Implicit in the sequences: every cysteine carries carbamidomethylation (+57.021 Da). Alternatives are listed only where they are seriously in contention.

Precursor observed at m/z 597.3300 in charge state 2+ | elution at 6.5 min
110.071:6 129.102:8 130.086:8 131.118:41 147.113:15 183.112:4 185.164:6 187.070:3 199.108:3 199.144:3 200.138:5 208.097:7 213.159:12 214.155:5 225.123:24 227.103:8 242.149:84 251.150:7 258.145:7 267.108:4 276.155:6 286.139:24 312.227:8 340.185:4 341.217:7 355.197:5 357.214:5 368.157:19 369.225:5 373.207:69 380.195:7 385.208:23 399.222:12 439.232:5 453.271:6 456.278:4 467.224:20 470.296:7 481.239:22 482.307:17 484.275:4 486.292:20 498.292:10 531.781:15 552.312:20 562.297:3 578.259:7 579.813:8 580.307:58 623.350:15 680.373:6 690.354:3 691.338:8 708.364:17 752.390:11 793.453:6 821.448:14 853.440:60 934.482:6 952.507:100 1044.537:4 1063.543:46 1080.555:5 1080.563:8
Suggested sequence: LQVTEHLPEK
Posterior probability: 99%
PTMs: none; Formula: C53H88N14O17; Calculated monoisotopic mass: 1192.6452 Da; Precursor error: +0.2 ppm; Intensity explained: 67%; Bonds covered: 9 of 9; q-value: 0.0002; Neutral mass: 1192.645 Da; Order taken from the database: none
Annotation:
110.071 6 imm H
129.102 8 y1-H2O
130.086 8 y1-NH3
131.118 41 ?
147.113 15 y1
183.112 4 ?
185.164 6 ?
187.070 3 ?
199.108 3 internal PE-CO
199.144 3 ?
200.138 5 ?
208.097 7 ?
213.159 12 ?
214.155 5 a2
225.123 24 b2-NH3
227.103 8 internal PE
242.149 84 b2
251.150 7 internal HL
258.145 7 y2-H2O
267.108 4 internal EH
276.155 6 y2
286.139 24 ?
312.227 8 ?
340.185 4 internal LPE
341.217 7 b3
355.197 5 y3-H2O
357.214 5 ?
368.157 19 internal TEH
369.225 5 ?
373.207 69 y3
380.195 7 ?
385.208 23 ?
399.222 12 ?
439.232 5 ?
453.271 6 ?
456.278 4 ?
467.224 20 internal VTEH
470.296 7 ?
481.239 22 internal TEHL
482.307 17 ?
484.275 4 ?
486.292 20 y4
498.292 10 ?
531.781 15 y9-H2O 2+
552.312 20 ?
562.297 3 ?
578.259 7 ?
579.813 8 ?
580.307 58 ?
623.350 15 y5
680.373 6 a6
690.354 3 b6-H2O
691.338 8 b6-NH3
708.364 17 b6
752.390 11 y6
793.453 6 a7
821.448 14 b7
853.440 60 y7
934.482 6 ?
952.507 100 y8
1044.537 4 ?
1063.543 46 y9-NH3
1080.555 5 ?
1080.563 8 y9

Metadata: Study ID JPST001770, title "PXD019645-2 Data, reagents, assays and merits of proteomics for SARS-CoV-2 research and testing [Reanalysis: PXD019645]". Proteins were proteolysed with trypsin. The instrument in this experiment was Orbitrap Fusion Lumos.